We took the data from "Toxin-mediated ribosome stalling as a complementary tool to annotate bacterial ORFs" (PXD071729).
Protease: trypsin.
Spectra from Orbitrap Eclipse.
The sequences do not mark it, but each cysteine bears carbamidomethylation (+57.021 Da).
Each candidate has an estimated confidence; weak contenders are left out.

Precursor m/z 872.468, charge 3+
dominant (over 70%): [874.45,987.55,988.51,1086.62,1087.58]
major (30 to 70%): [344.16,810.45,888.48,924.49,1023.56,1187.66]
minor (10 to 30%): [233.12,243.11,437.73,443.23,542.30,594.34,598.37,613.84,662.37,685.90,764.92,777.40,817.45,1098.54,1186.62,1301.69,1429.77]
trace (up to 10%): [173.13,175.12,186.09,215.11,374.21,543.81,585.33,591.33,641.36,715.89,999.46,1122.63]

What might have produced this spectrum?
KAFLEDLAVVTGGQVVNPDAGM[Oxidation]VLR, 0.99

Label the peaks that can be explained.
y1+ at 175.12 | int. GQ at 186.09 | int. GGQ at 243.11 | int. TGGQ at 344.16 | y8++ at 437.73 | b10++ at 543.81 | b11-H2O++ at 585.33 | y5+ at 591.33 | b11++ at 594.34 | y6-CH4SO+ at 598.37 | b12-H2O++ at 613.84 | y6+ at 662.37 | b15++ at 764.92 | y7+ at 777.40 | y8-CH4SO+ at 810.45 | b7+ at 817.45 | y8+ at 874.45 | b8+ at 888.48 | y9-CH4SO+ at 924.49 | b9+ at 987.55 | y10-CH4SO+ at 1023.56 | b10+ at 1086.62 | y11-CH4SO+ at 1122.63 | y11+ at 1186.62 | b11+ at 1187.66 | b14+ at 1429.77

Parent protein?
Chaperonin GroEL 1 (groEL1, P9WPE9), residues 284 to 308.

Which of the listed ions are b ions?
b7, b8, b9, b10, b11, b14 and b15.

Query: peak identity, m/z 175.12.
The signal at m/z 175.12 corresponds to y1+, namely the last residue (R), charge 1+.

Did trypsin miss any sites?
1, on the C-terminal side of K1.